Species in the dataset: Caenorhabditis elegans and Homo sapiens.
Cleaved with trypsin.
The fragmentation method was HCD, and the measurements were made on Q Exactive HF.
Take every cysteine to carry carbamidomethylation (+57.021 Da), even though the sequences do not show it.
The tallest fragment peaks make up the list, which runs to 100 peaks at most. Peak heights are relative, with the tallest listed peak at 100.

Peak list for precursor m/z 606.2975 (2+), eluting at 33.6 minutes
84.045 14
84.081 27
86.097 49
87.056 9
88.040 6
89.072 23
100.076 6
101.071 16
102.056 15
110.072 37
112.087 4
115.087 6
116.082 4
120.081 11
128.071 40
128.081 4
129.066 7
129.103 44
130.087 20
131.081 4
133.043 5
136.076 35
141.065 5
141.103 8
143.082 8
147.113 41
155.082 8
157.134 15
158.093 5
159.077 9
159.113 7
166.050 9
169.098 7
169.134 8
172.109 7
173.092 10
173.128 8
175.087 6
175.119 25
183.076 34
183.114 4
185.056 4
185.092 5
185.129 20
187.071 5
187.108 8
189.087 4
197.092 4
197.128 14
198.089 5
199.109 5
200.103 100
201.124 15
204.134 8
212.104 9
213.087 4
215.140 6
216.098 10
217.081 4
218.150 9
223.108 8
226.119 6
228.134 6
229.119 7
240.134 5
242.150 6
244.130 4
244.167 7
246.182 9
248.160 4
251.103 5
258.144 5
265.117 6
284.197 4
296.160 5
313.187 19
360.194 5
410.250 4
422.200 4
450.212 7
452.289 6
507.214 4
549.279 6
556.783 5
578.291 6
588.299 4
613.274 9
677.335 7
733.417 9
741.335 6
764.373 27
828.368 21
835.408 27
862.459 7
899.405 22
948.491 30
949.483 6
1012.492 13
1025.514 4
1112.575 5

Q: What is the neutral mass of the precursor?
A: 1210.580 Da. Working: subtract the proton mass 1.00728 from the m/z, then multiply by 2.

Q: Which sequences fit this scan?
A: {"AQLASQYM[Oxidation]QR": "99%"}

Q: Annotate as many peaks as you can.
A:
84.045 → Imm-Q-NH3
86.097 → Imm-L/I
101.071 → Imm-Q
112.087 → Imm-R-NH3
136.076 → Imm-Y
158.093 → y1-NH3
172.109 → a2
175.119 → y1
183.076 → b2-NH3
200.103 → b2
296.160 → b3-NH3
313.187 → b3
450.212 → y3
549.279 → y4-CH4SO
613.274 → y4
677.335 → y5-CH4SO
741.335 → y5
764.373 → y6-CH4SO
828.368 → y6
835.408 → y7-CH4SO
899.405 → y7
948.491 → y8-CH4SO
1012.492 → y8